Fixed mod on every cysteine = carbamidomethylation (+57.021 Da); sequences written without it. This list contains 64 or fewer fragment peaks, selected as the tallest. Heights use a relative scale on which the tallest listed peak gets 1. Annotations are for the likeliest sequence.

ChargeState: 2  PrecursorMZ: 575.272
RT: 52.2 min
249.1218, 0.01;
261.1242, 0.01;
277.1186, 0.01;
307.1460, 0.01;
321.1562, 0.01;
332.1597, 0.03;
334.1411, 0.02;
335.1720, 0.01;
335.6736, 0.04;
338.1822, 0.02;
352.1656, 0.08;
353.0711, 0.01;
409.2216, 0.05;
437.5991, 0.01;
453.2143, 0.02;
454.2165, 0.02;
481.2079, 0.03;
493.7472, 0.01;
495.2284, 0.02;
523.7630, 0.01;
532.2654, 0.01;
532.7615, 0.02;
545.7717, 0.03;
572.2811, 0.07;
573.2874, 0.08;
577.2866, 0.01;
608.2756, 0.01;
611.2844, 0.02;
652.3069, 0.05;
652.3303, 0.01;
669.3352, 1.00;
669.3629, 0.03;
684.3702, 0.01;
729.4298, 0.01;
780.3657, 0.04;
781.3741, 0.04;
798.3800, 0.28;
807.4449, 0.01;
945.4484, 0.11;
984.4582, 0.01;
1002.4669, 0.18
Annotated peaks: 338.1822 -> y2 +YR; 409.2216 -> y3 +A; 572.2811 -> y4 +Y; 669.3352 -> y5 +P; 335.1720 -> y5++; 798.3800 -> y6 +E; 945.4484 -> y7 +F; 1002.4669 -> y8 +G; 352.1656 -> b3 +FGF; 481.2079 -> b4 +E; 321.1562 -> y2-NH3; 652.3069 -> y5-NH3; 780.3657 -> y6-H2O; 984.4582 -> y8-H2O; 453.2143 -> a4; 249.1218 -> int. FE-CO; 261.1242 -> int. PY; 277.1186 -> int. FE; 332.1597 -> int. PYA; 334.1411 -> int. GFE
Best match: FGFEPYAYR
How sure: secure
PTMs: none | Chemical formula: C57H72N12O14 | Calculated mass: 1148.5291 Da | Explained intensity: 82% | Cleavages seen: 7 of 8 | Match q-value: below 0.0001

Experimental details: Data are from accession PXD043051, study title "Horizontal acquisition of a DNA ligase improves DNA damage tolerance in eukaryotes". This sample is of Adineta vaga origin. Sample conditions: material: whole animal soluble protein extract. Proteolysis was carried out with trypsin. Spectra from timsTOF Pro.